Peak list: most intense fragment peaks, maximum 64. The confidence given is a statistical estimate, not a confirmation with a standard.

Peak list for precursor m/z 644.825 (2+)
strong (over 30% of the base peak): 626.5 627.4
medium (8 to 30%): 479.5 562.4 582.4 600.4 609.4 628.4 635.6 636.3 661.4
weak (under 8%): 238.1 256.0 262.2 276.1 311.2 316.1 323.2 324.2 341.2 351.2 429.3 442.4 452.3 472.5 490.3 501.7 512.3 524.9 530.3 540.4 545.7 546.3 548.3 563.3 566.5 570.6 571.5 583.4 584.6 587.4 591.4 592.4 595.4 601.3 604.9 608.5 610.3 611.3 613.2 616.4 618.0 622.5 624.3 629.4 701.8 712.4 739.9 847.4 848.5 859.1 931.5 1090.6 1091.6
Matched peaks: 262.2: y2+ | 442.4: b4+ | 479.5: y7-H2O++ | 562.4: y4+ | 600.4: a5+ | 661.4: y5+ | 847.4: y6+ | 1090.6: y8+ | 1091.6: y8+ isotope
Proposed peptide: VVDQWVYHSR
Match confidence: 99%
Modified residues: none | Calculated mass: 1287.6360 Da | Cleavages seen: 5 of 9 | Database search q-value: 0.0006 | Order not fixed by the main ion series: D3-Q4, Y7-H8, S9-R10

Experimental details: This sample is of Clostridioides difficile 050-P50-2011 origin. Sample details: material: cells (cytoplasmic proteome); genotype: wild type; treatment: low iron; dose: 0.2 µM iron; time: exponential growth phase; medium: Clostridium difficile minimal medium (CDMM). Protein digestion was performed with trypsin. The measurements used LTQ Orbitrap Elite as the mass spectrometer and CID for fragmentation. Fragment m/z values are accurate only to about 0.5.